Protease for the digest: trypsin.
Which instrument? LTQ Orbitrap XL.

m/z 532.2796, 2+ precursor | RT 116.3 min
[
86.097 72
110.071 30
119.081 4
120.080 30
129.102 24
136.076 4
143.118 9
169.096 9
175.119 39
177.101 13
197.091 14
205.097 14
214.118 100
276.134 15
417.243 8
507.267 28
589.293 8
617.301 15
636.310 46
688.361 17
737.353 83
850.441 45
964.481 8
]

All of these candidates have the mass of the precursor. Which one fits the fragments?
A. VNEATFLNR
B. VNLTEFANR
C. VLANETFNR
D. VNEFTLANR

B; VNLTEFANR.

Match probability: 99%
Peak identities: 175.12 (y1); 507.27 (y4); 636.31 (y5); 737.35 (y6); 850.44 (y7); 964.48 (y8); 214.12 (b2); 197.09 (b2-NH3); 86.10 (imm. L/I); 120.08 (imm. F)